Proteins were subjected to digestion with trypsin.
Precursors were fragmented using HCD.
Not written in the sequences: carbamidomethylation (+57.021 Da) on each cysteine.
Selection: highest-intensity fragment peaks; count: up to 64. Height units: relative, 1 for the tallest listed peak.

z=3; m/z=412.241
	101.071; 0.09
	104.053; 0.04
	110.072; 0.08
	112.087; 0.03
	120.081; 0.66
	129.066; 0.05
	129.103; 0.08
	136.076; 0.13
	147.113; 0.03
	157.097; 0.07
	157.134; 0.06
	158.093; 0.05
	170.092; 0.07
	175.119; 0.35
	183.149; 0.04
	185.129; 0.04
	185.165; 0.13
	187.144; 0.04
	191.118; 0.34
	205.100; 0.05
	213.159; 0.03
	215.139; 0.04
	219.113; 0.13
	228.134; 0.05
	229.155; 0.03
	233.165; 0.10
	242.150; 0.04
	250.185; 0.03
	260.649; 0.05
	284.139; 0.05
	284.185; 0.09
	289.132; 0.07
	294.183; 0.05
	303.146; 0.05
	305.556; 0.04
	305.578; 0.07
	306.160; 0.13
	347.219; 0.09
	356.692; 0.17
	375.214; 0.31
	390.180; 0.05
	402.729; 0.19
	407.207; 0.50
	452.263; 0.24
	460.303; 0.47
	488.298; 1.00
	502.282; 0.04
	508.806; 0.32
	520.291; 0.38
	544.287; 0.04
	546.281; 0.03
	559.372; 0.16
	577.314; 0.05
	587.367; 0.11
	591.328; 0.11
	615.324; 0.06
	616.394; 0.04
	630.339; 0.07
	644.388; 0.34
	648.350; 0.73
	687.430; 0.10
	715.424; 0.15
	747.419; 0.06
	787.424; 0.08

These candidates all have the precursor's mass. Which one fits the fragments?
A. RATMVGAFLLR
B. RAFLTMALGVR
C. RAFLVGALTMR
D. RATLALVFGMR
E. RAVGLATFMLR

RAFLVGALTMR, labeled C.

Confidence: 99%
Annotation:
- y1, 175.119
- y2, 306.160
- y3, 407.207
- y4, 520.291
- y4^2, 260.649
- y5, 591.328
- y6, 648.350
- y7, 747.419
- b3, 375.214
- b4, 488.298
- b5, 587.367
- b6, 644.388
- b7, 715.424
- y1-NH3, 158.093
- y2-NH3, 289.132
- y3-NH3, 390.180
- y4-H2O, 502.282
- y6-H2O, 630.339
- a3, 347.219
- a4, 460.303
- a5, 559.372
- a6, 616.394
- a7, 687.430
- internal GA-CO, 101.071
- internal GA, 129.066
- internal VG-CO, 129.103
- internal VG, 157.097
- internal AL-CO, 157.134
- internal AL, 185.129
- internal LV-CO, 185.165
- internal LT-CO, 187.144
- internal AF-CO, 191.118
- internal LV, 213.159
- internal LT, 215.139
- internal AF, 219.113
- internal VGA, 228.134
- internal GAL, 242.150
- M immonium, 104.053
- R-NH3 immonium, 112.087
- F immonium, 120.081